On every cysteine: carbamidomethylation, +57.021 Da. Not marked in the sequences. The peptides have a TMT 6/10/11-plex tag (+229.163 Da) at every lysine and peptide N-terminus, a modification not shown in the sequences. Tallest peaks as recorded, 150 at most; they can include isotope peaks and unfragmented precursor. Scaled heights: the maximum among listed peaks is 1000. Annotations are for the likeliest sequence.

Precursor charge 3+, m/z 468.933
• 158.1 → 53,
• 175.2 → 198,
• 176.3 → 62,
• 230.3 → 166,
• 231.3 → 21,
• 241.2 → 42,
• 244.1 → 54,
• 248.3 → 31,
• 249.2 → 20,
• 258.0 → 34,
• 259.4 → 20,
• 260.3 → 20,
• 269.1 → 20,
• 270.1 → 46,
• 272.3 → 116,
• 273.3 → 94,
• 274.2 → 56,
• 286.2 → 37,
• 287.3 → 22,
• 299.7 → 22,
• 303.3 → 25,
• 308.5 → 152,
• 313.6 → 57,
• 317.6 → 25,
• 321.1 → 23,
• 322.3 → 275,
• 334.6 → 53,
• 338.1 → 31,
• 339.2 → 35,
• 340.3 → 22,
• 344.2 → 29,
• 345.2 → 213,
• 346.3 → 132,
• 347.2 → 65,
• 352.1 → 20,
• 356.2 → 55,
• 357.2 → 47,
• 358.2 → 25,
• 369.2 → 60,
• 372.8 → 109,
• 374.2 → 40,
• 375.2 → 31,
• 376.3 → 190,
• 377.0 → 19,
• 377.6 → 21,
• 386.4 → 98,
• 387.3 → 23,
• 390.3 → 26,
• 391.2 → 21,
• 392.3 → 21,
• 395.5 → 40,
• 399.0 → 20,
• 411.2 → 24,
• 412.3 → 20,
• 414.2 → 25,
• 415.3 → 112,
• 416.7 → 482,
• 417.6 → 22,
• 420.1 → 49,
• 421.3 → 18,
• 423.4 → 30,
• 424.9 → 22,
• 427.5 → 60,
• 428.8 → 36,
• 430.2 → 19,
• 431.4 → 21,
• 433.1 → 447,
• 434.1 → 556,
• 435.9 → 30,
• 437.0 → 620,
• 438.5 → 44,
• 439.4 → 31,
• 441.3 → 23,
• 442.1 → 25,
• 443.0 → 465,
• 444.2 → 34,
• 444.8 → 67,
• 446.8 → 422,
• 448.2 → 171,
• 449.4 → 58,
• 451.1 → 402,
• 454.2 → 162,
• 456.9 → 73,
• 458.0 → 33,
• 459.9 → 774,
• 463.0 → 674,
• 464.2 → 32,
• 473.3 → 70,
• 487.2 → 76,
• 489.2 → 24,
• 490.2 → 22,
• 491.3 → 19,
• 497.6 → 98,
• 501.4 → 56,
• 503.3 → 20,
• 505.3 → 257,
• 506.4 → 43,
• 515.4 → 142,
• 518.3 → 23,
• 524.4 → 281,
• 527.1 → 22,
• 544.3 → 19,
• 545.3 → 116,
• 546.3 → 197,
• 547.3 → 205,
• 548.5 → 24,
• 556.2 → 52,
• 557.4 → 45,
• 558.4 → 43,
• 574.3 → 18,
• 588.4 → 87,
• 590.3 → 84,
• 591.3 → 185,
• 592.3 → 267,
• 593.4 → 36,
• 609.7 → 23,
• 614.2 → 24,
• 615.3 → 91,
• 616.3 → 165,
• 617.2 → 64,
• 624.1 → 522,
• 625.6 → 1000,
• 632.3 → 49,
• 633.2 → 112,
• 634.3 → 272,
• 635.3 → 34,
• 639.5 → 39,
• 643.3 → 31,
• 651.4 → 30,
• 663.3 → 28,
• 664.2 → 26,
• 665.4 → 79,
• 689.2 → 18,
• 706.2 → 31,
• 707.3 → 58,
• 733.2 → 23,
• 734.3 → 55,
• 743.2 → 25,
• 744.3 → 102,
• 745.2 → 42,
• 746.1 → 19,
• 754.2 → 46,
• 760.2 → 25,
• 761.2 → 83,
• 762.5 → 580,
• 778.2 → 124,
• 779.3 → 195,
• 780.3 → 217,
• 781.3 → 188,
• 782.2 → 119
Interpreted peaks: y(1) +K at 376.3 | y(2) +E at 505.3 | y(3) +E at 634.3 | y(4) +Q at 762.5 | b(3) +RQE at 643.3 | b(3)++ at 322.3 | b(5)++ +QE at 451.1 | b(6)++ +E at 515.4 | y(3)-H2O at 616.3 | b(4)++ or b(1) at 386.4 | parent-H2O+++ at 463.0 | y(2) iso1 at 506.4 | y(3)-H2O iso1 at 617.2 | y(3) iso1 at 635.3
Interpretation: RQEQEEK
Chance of being right: 0.99
Other candidates: none
Calculated monoisotopic mass: 1403.7774 Da | Share of listed intensity explained: 20% | From protein: Protein Hook homolog 2 (Hook2, Q7TMK6) | Stretches of unproven order: R1-E3

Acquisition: Organism of origin: Mus musculus. Peptides were generated by digestion with trypsin. These are CID spectra. Fragment m/z values are accurate only to about 0.5.